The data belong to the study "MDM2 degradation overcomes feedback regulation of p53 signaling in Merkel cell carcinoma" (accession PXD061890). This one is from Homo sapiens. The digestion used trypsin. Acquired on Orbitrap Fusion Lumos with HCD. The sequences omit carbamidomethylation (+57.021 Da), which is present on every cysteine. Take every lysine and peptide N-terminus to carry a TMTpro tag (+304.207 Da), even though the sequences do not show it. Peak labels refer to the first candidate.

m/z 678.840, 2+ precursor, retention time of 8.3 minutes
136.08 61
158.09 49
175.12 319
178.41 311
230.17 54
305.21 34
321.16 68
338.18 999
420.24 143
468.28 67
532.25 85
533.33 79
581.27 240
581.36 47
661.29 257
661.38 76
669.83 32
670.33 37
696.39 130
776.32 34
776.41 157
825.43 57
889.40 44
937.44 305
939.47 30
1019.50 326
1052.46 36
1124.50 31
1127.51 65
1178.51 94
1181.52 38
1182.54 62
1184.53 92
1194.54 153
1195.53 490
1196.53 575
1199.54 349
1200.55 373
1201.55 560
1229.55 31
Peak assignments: imm(Y) = 136.08 | y1-NH3 = 158.09 | y1 = 175.12 | cleaved tag = 305.21 | y2-NH3 = 321.16 | y2 = 338.18 | b1 = 420.24 | b2 = 533.33 | y4 = 581.27 | b3 = 661.38 | p-H2O(2+) = 669.83 | p-NH3(2+) = 670.33 | b4 = 776.41 | y7 = 937.44 | b6 = 1019.50
Putative IDs:
- DLQDQDYR, 99%
Calculated mass: 1355.6642 Da; Explained intensity: 42%; Bond coverage: 6 of 7; Protein: RNA-binding protein 6 (RBM6, P78332); Protein's organism: Homo sapiens; Observed mass: 1355.665 Da; Stretches of unproven order: Q5-D6